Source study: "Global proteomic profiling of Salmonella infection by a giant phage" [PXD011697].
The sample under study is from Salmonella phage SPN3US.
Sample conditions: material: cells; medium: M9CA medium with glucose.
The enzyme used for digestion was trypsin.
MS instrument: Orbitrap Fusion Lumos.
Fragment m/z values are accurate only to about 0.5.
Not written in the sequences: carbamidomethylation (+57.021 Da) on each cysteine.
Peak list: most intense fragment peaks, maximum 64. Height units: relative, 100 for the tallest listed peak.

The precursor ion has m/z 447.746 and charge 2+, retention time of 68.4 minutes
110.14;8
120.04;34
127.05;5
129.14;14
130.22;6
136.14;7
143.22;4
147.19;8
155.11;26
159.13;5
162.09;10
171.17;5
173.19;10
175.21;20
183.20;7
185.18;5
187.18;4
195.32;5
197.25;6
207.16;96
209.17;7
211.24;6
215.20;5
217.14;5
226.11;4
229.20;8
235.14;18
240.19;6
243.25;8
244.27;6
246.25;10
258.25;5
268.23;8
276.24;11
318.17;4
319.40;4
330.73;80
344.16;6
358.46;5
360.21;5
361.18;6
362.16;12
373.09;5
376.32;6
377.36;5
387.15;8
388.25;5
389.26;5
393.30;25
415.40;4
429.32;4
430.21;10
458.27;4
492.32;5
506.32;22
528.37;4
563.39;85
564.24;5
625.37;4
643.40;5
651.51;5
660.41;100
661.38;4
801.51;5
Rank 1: SFPGIFAR
Match probability: 0.99
Formula: C43H63N11O10 | Calculated monoisotopic mass: 893.4759 Da | Share of listed intensity explained: 63% | Cleavages seen: 6 of 7 | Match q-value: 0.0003 | Measured neutral mass: 893.477 Da
Fragment ions:
- y1, 175.21
- y2, 246.25
- y3, 393.30
- y4, 506.32
- y5, 563.39
- y6, 660.41
- y6^2, 330.73
- b2, 235.14
- b4, 389.26
- y2-NH3, 229.20
- y3-NH3, 376.32
- y6-NH3, 643.40
- b2-H2O, 217.14
- a2, 207.16
- imm F, 120.04
- y5 isotope, 564.24
- y6 isotope, 661.38